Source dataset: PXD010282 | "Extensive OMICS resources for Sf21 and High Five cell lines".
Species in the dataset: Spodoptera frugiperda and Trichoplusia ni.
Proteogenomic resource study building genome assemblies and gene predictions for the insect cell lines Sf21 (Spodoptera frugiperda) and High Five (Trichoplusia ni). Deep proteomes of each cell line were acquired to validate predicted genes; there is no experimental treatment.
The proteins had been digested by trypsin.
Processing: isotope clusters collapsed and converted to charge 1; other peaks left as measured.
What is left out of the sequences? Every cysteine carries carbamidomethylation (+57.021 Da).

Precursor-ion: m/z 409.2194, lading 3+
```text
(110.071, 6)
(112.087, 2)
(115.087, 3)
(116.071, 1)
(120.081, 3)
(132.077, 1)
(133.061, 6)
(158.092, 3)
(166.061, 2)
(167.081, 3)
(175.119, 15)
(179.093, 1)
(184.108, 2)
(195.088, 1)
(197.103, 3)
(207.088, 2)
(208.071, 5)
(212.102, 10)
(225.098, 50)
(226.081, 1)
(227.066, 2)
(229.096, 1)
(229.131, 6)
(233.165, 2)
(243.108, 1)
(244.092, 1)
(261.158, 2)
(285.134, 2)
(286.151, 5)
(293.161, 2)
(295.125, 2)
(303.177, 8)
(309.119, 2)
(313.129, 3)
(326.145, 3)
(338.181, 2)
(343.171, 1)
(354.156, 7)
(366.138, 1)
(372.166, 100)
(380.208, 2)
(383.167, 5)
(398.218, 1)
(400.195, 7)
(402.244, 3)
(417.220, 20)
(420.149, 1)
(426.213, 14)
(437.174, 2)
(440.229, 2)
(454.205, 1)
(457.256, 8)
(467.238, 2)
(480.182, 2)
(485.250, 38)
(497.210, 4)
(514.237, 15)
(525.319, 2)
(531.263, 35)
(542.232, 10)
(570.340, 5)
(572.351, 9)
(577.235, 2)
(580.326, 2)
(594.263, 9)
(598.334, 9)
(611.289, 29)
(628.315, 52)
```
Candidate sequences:
#1 SHFLLPNNQR, probability 99%
Formula: C54H84N18O15 | Calculated mass: 1224.6364 Da | Explained intensity: 80% | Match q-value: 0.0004 | Neutral mass: 1224.636 Da | Stretches of unproven order: none
Assignments: 110.07 = imm H, 112.09 = imm R-NH3, 120.08 = imm F, 158.09 = y1-NH3, 175.12 = y1, 184.11 = internal PN-CO, 197.10 = a2, 207.09 = b2-H2O, 212.10 = internal PN, 225.10 = b2, 233.17 = internal FL-CO, 243.11 = internal NQ, 261.16 = internal FL, 285.13 = internal HF, 286.15 = y2-NH3, 303.18 = y2, 326.15 = internal PNN, 354.16 = b3-H2O, 372.17 = b3, 380.21 = y9+++, 398.22 = internal HFL, 400.20 = y3-NH3, 417.22 = y3, 454.21 = internal PNNQ, 457.26 = a4, 467.24 = b4-H2O, 485.25 = b4, 514.24 = y4-NH3, 531.26 = y4, 570.34 = a5, 580.33 = b5-H2O, 598.33 = b5, 611.29 = y5-NH3, 628.32 = y5